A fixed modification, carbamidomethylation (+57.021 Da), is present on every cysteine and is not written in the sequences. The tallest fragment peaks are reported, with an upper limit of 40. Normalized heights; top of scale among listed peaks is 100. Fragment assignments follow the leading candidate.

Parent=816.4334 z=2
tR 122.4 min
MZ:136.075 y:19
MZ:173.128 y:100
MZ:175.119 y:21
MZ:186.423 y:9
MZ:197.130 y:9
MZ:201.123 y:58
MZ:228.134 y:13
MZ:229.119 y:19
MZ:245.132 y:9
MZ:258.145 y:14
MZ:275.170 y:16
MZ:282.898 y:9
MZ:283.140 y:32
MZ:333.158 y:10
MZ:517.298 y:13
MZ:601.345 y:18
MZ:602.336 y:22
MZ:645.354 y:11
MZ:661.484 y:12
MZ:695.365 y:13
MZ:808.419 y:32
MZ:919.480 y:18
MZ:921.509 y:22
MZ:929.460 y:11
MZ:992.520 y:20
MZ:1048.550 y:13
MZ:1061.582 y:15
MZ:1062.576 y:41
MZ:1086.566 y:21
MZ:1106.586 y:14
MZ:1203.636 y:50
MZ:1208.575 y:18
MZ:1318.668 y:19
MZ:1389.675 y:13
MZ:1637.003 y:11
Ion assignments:
y2 275.170
y4 517.298
y5 645.354
y6 808.419
y7 921.509
y9 1106.586
y10 1203.636
y11 1318.668
b2 201.123
y2-NH3 258.145
a2 173.128
int. LD 229.119
int. PNA 283.140
imm. Y 136.075
Proposed peptide: SLLDPNAIYQELQK (0.99)
PTMs: none; Molecular formula: C73H118N18O24; Share of listed intensity explained: 56%; Backbone bonds with an ion: 9 of 13; Source protein: Long-chain fatty acid transport protein 1 (SLC27A1, Q6PCB7); Location: 561-574; Measured neutral mass: 1630.852 Da; Peptide ends: one end was not made by the enzyme; Residues the ladder does not order: S1-L2, N6-A7, E11-L12, Q13-K14

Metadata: Organism(s): Homo sapiens. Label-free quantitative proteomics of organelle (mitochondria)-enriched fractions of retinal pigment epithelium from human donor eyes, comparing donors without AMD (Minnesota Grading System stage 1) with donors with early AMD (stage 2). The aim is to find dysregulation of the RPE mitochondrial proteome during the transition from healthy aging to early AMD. The sample: material: retinal pigment epithelium, organelle-enriched fraction; clinical group: no AMD (Minnesota Grading System stage 1). Proteins were subjected to digestion with trypsin. The measurements were made on Orbitrap Fusion Lumos.